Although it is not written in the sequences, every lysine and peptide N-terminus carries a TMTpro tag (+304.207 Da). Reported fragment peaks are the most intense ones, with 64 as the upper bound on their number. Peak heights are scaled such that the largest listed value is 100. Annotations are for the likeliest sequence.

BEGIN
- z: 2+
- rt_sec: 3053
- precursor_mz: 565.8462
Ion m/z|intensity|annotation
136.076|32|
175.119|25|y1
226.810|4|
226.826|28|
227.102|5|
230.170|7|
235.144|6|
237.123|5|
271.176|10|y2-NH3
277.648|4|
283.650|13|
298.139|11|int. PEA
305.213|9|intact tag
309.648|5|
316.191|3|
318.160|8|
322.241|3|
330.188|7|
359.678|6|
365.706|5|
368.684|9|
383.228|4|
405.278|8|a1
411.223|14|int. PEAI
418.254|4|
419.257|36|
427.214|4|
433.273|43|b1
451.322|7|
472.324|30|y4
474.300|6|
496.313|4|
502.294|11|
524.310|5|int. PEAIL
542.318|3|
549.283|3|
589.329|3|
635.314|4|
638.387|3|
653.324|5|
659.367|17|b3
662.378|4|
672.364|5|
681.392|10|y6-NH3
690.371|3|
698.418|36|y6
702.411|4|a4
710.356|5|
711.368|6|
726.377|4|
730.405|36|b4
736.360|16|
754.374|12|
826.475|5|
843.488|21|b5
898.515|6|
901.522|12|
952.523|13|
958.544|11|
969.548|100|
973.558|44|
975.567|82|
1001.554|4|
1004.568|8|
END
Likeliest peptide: QPEAILR
Estimated probability: 0.90
Modifications: only the fixed ones; Molecular formula: C44[13C]7H88N12[15N]2O14; Calculated mass: 1129.6780 Da; Mass error: -0.1 ppm; Intensity explained: 32%; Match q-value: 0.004

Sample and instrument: Digest: trypsin. Instrument = Orbitrap Fusion Lumos.